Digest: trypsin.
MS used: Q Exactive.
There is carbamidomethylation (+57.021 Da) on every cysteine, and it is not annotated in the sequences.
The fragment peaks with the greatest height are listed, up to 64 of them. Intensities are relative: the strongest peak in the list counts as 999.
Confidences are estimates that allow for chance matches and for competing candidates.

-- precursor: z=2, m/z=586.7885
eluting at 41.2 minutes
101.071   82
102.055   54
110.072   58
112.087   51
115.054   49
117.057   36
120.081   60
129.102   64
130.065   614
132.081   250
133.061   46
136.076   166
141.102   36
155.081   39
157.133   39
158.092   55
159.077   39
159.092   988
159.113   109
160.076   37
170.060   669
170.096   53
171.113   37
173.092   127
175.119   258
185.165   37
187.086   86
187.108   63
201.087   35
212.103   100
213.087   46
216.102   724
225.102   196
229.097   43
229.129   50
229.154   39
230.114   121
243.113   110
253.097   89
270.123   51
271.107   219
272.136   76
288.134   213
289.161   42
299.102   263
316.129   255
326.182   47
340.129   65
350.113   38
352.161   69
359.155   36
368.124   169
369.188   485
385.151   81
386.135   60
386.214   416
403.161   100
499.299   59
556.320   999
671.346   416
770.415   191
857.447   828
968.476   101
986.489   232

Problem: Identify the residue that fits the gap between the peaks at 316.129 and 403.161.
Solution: It works out to 87.032, which fits serine (S) (residue mass 87.032).

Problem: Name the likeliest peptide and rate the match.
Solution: WESVDGLPNR
Estimated confidence: 99%

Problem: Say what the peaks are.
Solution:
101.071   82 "?"
102.055   54 "imm(E)"
110.072   58 "?"
112.087   51 "imm(R-NH3)"
115.054   49 "?"
117.057   36 "?"
120.081   60 "?"
129.102   64 "?"
130.065   614 "?"
132.081   250 "?"
133.061   46 "?"
136.076   166 "?"
141.102   36 "?"
155.081   39 "?"
157.133   39 "?"
158.092   55 "y1-NH3"
159.077   39 "?"
159.092   988 "imm(W)"
159.113   109 "internal SV-CO"
160.076   37 "?"
170.060   669 "?"
170.096   53 "?"
171.113   37 "internal GL"
173.092   127 "?"
175.119   258 "y1"
185.165   37 "?"
187.086   86 "?"
187.108   63 "internal SV"
201.087   35 "?"
212.103   100 "internal PN"
213.087   46 "?"
216.102   724 "?"
225.102   196 "?"
229.097   43 "?"
229.129   50 "?"
229.154   39 "?"
230.114   121 "?"
243.113   110 "?"
253.097   89 "?"
270.123   51 "?"
271.107   219 "?"
272.136   76 "y2-NH3"
288.134   213 "a2"
289.161   42 "y2"
299.102   263 "?"
316.129   255 "b2"
326.182   47 "?"
340.129   65 "?"
350.113   38 "?"
352.161   69 "?"
359.155   36 "internal SVDG"
368.124   169 "?"
369.188   485 "y3-NH3"
385.151   81 "b3-H2O"
386.135   60 "?"
386.214   416 "y3"
403.161   100 "b3"
499.299   59 "y4"
556.320   999 "y5"
671.346   416 "y6"
770.415   191 "y7"
857.447   828 "y8"
968.476   101 "y9-H2O"
986.489   232 "y9"

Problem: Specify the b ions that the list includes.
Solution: b2 and b3.

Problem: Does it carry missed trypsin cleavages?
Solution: No.

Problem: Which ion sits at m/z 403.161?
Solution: Assignment for m/z 403.161: b3, i.e. the first 3 residues (WES), charge 1+.